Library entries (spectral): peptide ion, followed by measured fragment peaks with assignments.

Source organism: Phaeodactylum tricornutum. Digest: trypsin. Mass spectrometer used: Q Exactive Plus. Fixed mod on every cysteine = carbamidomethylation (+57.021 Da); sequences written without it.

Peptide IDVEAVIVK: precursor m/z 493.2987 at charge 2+
68.873 1
69.070 5
70.066 18
72.081 32 Imm-V
74.060 1
84.045 3 Imm-E-H2O
84.081 9 Imm-K-NH3
86.097 100 Imm-L/I
87.056 2
88.040 2 Imm-D
101.071 3
102.055 3 Imm-E
110.071 2
120.081 30
129.102 12 y1-H2O
130.065 1
130.086 4 y1-NH3
136.075 6
141.102 1
143.117 12 internal-AV-CO
147.112 10 y1
157.133 3
158.092 1
159.091 2
169.097 1
171.112 1 internal-AV
173.128 1
175.118 6
177.101 5
183.112 7
183.148 2
185.128 1
185.164 2 internal-VI-CO
186.123 2
187.107 3 internal-DV-CO
191.117 11
199.180 2
201.086 2 internal-EA
201.123 15 a2
204.133 1
209.126 2
211.143 3
213.158 3 internal-VI
214.118 2
215.102 2 internal-DV
217.133 2
219.113 6
219.148 5
229.117 16 b2
234.144 1
245.127 3
246.180 7 y2
247.144 2
256.200 5
257.161 2
282.145 1 internal-VEA-H2O
284.196 3 internal-AVI
288.202 2
300.155 10 internal-VEA
310.141 3
328.148 1
328.186 1 b3
340.201 1
344.143 3 internal-DVE
358.211 1
359.263 6 y3
371.229 2
373.186 4
375.237 1
399.222 5 internal-VEAV
408.155 2
413.240 4 internal-EAVI
415.180 10 internal-DVEA
457.213 2
458.332 1 y4
482.307 15
486.263 2
499.258 1
512.306 3
514.248 8
521.282 1
528.265 1 b5
529.367 4 y5
554.261 7
570.300 3
589.329 2
627.329 2 b6
658.409 5 y6
668.299 2
702.410 4
757.480 5 y7
767.376 2
872.505 7 y8
How sure: very strong, 99%

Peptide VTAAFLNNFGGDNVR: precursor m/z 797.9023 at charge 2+
110.071 9
115.086 5 internal-AA-CO
120.080 65 Imm-F
128.106 13
129.102 26
130.086 5
136.075 15
143.081 4 internal-AA
143.117 5
145.097 7 internal-TA-CO
147.112 6
155.081 4 internal-TA-H2O
158.092 5 y1-NH3
159.091 4
169.096 4
173.091 19 internal-TA
173.128 25 a2
175.118 37 y1
183.112 63 b2-H2O
186.123 4
187.144 4
191.117 10 internal-AF-CO
199.107 4
201.123 28 b2
209.126 7
215.139 3
219.112 15 internal-AF
219.149 4
226.117 7 internal-TAA-H2O
227.138 5
228.097 4
228.133 7 internal-LN
229.093 5 internal-NN
233.164 14 internal-FL-CO
235.106 12
244.128 43 internal-TAA
245.128 12
254.149 93 b3-H2O
261.159 9 internal-FL
263.101 10
272.159 29 b3
274.186 9 y2
285.156 6
290.148 22 internal-AAF
298.175 6
303.169 4
315.202 16 a4
325.186 8 b4-H2O
330.180 5
332.196 5 internal-AFL
343.197 32 b4
346.176 4
363.201 12
371.202 6 y3-NH3
373.184 13
374.203 4
375.202 5 internal-FLN
388.228 50 y3
391.196 20 internal-TAAF
392.144 7
401.219 7
403.233 4 internal-AAFL
411.259 5
445.245 12
462.270 9 a5
463.183 4
472.260 8
476.277 4
486.273 8
490.266 10 b5
503.256 6 y4
504.279 7
521.282 3
543.253 4 y5-NH3
560.276 17 y5
585.334 4 b6-H2O
600.275 5 y6-NH3
617.298 70 y6
619.296 4
747.343 4 y7-NH3
764.365 46 y7
844.359 4
861.389 10 y8-NH3
878.408 47 y8
958.408 5
961.493 6
962.499 9
975.423 24 y9-NH3
992.451 100 y9
1003.416 6
1018.512 4
1019.518 8
1088.510 14 y10-NH3
1105.535 85 y10
1116.498 6
1235.581 9 y11-NH3
1252.603 59 y11
1323.635 19 y12
1377.654 4 y13-NH3
1394.676 18 y13
How sure: very strong, 99%